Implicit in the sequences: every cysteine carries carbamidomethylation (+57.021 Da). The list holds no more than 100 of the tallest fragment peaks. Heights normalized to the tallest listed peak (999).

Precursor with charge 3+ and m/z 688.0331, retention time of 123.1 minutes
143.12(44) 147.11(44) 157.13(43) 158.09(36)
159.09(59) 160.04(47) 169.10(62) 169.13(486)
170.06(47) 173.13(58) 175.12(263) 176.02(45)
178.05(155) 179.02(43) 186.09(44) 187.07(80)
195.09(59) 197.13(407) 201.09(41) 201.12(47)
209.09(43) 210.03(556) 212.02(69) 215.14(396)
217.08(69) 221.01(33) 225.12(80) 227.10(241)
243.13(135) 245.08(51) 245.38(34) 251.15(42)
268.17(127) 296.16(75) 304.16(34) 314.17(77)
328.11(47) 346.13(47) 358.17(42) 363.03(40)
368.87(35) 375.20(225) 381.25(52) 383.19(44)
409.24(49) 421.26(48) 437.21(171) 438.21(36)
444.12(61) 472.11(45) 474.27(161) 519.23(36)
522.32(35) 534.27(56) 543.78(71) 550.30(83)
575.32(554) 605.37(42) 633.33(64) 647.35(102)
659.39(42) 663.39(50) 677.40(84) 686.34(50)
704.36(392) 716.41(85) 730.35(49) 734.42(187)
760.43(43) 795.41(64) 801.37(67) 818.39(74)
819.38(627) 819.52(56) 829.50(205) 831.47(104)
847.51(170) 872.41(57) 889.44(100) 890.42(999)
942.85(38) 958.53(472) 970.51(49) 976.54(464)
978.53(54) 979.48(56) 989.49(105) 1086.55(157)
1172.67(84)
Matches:
1) ELALLHGLEPVAN(+0.98)ETVAER (prob. 0.99)
Molecular formula: C90H148N24O31
Monoisotopic mass: 2061.0742 Da
Explained intensity: 76%
Backbone bonds with an ion: 15 of 18
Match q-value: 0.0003
From protein: Uncharacterized protein (LtaPh_2719700, A0A640KKQ5)
Location: 592-610
Order not shown by the fragments: E1-L2, L4-H6
Peak annotations:
175.12 → y1
304.16 → y2
375.20 → y3
474.27 → y4
575.32 → y5
704.36 → y6
819.38 → y7
890.42 → y8
989.49 → y9
1086.55 → y10
543.78 → y10^2+
243.13 → b2
314.17 → b3
677.40 → b6
734.42 → b7
847.51 → b8
976.54 → b9
1172.67 → b11
158.09 → y1-NH3
358.17 → y3-NH3
686.34 → y6-H2O
801.37 → y7-H2O
872.41 → y8-H2O
225.12 → b2-H2O
296.16 → b3-H2O
409.24 → b4-H2O
659.39 → b6-H2O
716.41 → b7-H2O
829.50 → b8-H2O
958.53 → b9-H2O
215.14 → a2
169.13 → PV-CO internal
173.13 → TV-CO internal
187.07 → AN(+0.98) internal
195.09 → HG internal
197.13 → PV internal
201.09 → AE internal
201.12 → TV internal
209.09 → EP-H2O internal
217.08 → N(+0.98)E-CO internal
227.10 → EP internal
245.08 → N(+0.98)E internal
251.15 → LH internal
268.17 → PVA internal
328.11 → N(+0.98)ET-H2O internal
346.13 → N(+0.98)ET internal
383.19 → PVAN(+0.98) internal
421.26 → LLHG internal
437.21 → HGLE internal

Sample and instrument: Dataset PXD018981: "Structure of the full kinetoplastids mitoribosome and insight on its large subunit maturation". Species in the dataset: Leishmania tarentolae and Trypanosoma cruzi cruzi. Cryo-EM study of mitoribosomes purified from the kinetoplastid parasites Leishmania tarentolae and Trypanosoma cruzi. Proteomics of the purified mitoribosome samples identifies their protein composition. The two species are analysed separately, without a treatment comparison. The digestion used trypsin. Instrument and fragmentation method: Q Exactive, HCD.